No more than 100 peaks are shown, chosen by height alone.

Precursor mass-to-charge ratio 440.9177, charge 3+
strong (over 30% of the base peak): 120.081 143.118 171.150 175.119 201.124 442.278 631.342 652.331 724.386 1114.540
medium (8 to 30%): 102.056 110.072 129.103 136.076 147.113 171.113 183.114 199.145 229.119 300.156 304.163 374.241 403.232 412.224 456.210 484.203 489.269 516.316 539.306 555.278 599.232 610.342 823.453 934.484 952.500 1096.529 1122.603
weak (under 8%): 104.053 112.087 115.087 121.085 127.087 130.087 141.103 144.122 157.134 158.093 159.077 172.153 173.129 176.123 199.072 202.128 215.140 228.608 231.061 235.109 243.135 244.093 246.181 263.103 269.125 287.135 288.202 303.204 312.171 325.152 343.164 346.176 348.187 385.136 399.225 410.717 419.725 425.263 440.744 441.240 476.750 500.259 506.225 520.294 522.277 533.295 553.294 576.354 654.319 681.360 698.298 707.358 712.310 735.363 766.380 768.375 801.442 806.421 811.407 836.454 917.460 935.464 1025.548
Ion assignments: Imm-E at 102.056 | Imm-H at 110.072 | Imm-R-NH3 at 112.087 | y1-NH3 at 158.093 | a2 at 171.150 | a2 isotope at 172.153 | y1 at 175.119 | y1 isotope at 176.123 | b2 at 199.145 | y2 at 288.202 | internal GLE at 300.156 | internal EVN-H2O at 325.152 | internal EVN at 343.164 | internal VGLE at 399.225 | y3 at 425.263 | y8²⁺ at 476.750 | y4-NH3 at 522.277 | y9²⁺ at 533.295 | y4 at 539.306 | y10-NH3²⁺ at 553.294 | y5 at 610.342 | y6-NH3 at 707.358 | y6 at 724.386 | y7-NH3 at 806.421 | y7 at 823.453 | y8-H2O at 934.484 | y8-NH3 at 935.464 | y8 at 952.500 | y10 at 1122.603
Rank 1: VVGLEVNANHIR (very strong, 99%)
PTMs: none; Formula: C57H97N19O17; Monoisotopic mass: 1319.7310 Da; Measured neutral mass: 1319.731 Da; Order not shown by the fragments: none

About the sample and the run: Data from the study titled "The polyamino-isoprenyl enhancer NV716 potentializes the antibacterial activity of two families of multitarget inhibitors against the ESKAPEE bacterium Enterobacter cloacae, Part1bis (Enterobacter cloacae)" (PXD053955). The origin of the sample is Enterobacter cloacae. Experimental condition: strain: ATCC 23355; material: cell lysate; extract: streptavidin enrichment of click-labelled proteins. Proteins were subjected to digestion with trypsin. Acquisition was done on Q Exactive Plus. Fragment m/z values are singly charged equivalents where a charge could be assigned, and as recorded otherwise.